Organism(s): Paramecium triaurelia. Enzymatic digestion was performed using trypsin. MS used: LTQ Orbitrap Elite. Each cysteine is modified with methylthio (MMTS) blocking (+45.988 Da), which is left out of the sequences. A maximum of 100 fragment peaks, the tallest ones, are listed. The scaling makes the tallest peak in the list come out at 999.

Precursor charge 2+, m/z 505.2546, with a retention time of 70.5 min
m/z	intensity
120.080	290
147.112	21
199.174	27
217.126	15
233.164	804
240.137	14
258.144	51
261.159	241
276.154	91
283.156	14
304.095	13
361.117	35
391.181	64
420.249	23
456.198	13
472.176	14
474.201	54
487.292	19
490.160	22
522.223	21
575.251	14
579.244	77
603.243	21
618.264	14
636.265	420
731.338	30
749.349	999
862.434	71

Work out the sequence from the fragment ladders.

The precursor is at m/z 505.2546, its charge is 2+, and its neutral mass is 1008.495 Da.

The y series is read from the C-terminus and starts from water plus a proton (19.018):
y1 147.112: +128.094 = K
y2 276.154: +129.042 = E
y3 391.181: +115.027 = D
y4 522.223: +131.042 = M
y5 579.244: +57.021 = G
y6 636.265: +57.021 = G
y7 749.349: +113.084 = L/I
y8 862.434: +113.085 = L/I
MH+ minus the last y ion: 147.07 = F

FILGGMDEK, calculated mass 1008.495 Da, is the peptide that was matched. Telling L from I takes more than these masses.

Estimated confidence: very strong
Interpreted peaks:
  147.11 y1+
  276.15 y2+
  391.18 y3+
  522.22 y4+
  579.24 y5+
  636.27 y6+
  749.35 y7+
  862.43 y8+
  261.16 b2+
  258.14 y2-H2O+
  731.34 y7-H2O+
  233.16 a2+
  304.10 internal-GMD
  361.12 internal-GGMD
  120.08 imm(F)